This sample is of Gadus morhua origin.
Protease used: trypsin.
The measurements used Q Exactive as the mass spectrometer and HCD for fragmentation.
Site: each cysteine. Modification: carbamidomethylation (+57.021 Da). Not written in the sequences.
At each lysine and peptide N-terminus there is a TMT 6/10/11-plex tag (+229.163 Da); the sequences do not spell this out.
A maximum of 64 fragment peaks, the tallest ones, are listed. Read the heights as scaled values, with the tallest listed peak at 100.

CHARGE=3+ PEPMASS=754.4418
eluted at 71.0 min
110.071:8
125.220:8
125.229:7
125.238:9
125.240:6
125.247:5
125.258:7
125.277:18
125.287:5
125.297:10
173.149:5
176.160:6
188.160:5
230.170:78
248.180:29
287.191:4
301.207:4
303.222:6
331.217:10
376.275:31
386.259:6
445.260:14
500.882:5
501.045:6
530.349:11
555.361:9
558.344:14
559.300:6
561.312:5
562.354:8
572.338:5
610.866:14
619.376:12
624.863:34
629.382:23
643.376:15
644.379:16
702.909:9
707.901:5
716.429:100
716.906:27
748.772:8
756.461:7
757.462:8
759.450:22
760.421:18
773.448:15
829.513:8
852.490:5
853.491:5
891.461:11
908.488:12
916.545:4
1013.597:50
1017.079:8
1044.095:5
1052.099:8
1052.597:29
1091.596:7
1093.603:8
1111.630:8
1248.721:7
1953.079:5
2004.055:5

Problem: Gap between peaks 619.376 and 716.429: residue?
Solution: Taking the difference yields 97.053, in agreement with proline (P), residue mass 97.053.

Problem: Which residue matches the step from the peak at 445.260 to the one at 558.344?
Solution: The residue mass of leucine or isoleucine (L/I) is 113.084, which matches the gap of 113.084.

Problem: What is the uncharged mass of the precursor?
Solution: 2260.304 Da = 3 × (m/z − 1.00728).

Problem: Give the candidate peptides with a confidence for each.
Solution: TNLAMMKPSLPGWK (very high, 99%)

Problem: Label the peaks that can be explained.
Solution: y1 = 376.275; y2 = 562.354; y3 = 619.376; y4 = 716.429; y5 = 829.513; y6 = 916.545; y7 = 1013.597; y11²⁺ = 852.490; b1 = 331.217; b2 = 445.260; b3 = 558.344; b4 = 629.382; b5 = 760.421; b6 = 891.461; b7 = 1248.721; b7²⁺ = 624.863; b9²⁺ = 716.906; b10²⁺ = 773.448; b9-H2O²⁺ = 707.901; a1 = 303.222; a3 = 530.349; precursor-NH3³⁺ = 748.772; tag ion = 230.170

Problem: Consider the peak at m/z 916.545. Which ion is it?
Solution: m/z 916.545 = y6; the last 6 residues (SLPGWK), charge 1+.

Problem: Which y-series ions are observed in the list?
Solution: y1, y2, y3, y4, y5, y6, y7 and y11.

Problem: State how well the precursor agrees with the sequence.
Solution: Theoretical m/z = 754.4421, thus error = -0.4 ppm.

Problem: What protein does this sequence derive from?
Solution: phosphoenolpyruvate carboxykinase (GTP) (A0A8C5AM35), residues 307 to 320; number of other genes with the same peptide: 3.